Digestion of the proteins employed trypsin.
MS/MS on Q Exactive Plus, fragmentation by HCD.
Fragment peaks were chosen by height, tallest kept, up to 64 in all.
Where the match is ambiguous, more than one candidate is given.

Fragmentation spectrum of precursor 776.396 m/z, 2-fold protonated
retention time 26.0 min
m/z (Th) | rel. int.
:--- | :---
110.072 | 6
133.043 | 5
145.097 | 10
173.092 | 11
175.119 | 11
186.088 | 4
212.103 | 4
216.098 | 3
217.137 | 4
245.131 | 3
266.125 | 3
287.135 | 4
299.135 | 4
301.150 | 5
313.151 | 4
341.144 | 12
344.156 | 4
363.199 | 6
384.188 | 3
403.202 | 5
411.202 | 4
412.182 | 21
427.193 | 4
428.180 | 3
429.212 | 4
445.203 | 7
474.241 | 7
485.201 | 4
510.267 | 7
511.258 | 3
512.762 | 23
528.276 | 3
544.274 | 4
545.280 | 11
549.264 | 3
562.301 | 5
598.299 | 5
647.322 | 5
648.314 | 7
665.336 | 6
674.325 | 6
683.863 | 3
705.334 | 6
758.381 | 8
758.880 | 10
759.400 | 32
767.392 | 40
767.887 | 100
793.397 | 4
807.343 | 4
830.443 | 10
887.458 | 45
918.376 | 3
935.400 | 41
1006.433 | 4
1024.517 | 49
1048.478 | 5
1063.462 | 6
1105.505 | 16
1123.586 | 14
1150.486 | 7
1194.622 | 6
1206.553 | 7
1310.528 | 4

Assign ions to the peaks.
175.119,y1+ +R
363.199,y3+ +ST
549.264,y5+ +GE
759.400,y7+ +PL
830.443,y8+ +A
887.458,y9+ +G
1024.517,y10+ +H
512.762,y10++
1123.586,y11+ +V
562.301,y11++
1194.622,y12+ +A
683.863,y14++ +TA
186.088,b2+ +QG
287.135,b3+ +T
429.212,b5+ +AA
528.276,b6+ +V
665.336,b7+ +H
793.397,b9+ +GA
341.144,b4-NH3+
411.202,b5-H2O+
412.182,b5-NH3+
510.267,b6-H2O+
647.322,b7-H2O+
648.314,b7-NH3+
705.334,b8-NH3+
767.392,parent-H2O++
767.887,parent-NH3++
145.097,internal-TA-CO
173.092,internal-TA
266.125,internal-HGA
301.150,internal-GTAA
110.072,H immonium

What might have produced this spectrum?
QGTAAVHGAPLGESTR
Match probability: 99%

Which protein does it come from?
Transketolase (GL50803_009704, A8BVD3, Giardia intestinalis), residues 254 to 269.

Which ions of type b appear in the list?
b2, b3, b5, b6, b7 and b9.